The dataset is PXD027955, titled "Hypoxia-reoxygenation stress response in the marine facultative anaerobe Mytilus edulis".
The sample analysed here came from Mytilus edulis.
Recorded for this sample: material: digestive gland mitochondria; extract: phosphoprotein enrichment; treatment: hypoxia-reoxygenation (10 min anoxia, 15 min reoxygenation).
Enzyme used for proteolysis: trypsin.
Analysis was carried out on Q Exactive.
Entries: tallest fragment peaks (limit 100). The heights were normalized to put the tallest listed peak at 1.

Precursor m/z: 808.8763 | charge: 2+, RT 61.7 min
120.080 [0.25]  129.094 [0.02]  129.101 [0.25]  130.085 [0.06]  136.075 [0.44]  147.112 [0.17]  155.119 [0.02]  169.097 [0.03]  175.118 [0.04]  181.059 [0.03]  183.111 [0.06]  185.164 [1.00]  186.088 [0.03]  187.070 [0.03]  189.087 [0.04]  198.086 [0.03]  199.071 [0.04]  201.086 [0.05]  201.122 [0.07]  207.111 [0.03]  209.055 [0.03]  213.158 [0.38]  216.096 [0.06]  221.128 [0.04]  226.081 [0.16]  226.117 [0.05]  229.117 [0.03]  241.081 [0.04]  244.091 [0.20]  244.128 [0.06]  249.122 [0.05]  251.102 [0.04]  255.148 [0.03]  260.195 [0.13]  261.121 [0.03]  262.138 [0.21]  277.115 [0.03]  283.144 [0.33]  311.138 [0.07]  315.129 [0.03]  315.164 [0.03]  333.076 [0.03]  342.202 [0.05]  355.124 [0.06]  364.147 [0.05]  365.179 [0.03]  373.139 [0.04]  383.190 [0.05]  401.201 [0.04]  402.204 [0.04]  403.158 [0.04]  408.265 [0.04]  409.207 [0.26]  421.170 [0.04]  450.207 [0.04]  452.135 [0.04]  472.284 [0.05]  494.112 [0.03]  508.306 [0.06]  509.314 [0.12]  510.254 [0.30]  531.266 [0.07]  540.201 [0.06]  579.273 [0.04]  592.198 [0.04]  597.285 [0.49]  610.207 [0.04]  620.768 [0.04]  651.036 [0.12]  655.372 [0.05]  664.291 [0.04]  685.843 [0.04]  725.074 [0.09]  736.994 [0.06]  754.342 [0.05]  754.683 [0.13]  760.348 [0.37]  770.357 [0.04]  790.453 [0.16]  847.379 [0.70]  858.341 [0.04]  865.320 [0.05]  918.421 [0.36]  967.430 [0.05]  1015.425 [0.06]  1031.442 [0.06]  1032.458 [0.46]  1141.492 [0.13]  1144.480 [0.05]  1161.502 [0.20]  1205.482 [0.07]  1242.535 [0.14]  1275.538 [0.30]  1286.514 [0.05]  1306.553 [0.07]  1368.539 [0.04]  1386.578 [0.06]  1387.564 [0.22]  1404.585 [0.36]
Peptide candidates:
1. LVENENASYSTFDK [0.99]
Matched intensity: 69%; Backbone bonds with an ion: 12 of 13; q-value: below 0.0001; Source protein: PIEZO1_2 (MEDL_60183, A0A8S3URJ4); Observed mass: 1615.738 Da; Order taken from the database: L1-V2
What each peak is: 147.112: y(1), 262.138: y(2), 409.207: y(3), 510.254: y(4), 597.285: y(5), 760.348: y(6), 847.379: y(7), 918.421: y(8), 1032.458: y(9), 1161.502: y(10), 1275.538: y(11), 1404.585: y(12), 213.158: b(2), 342.202: b(3), 770.357: b(7), 129.101: y(1)-H2O, 130.085: y(1)-NH3, 244.128: y(2)-H2O, 579.273: y(5)-H2O, 1015.425: y(9)-NH3, 1144.480: y(10)-NH3, 1386.578: y(12)-H2O, 1387.564: y(12)-NH3, 185.164: a(2), 186.088: int(NA), 189.087: int(ST), 201.122: int(VE-CO), 216.096: int(EN-CO), 221.128: int(TF-CO), 226.081: int(EN-H2O), 229.117: int(VE), 244.091: int(EN), 249.122: int(TF), 251.102: int(SY), 315.129: int(ENA), 364.147: int(TFD), 120.080: immonium F, 136.075: immonium Y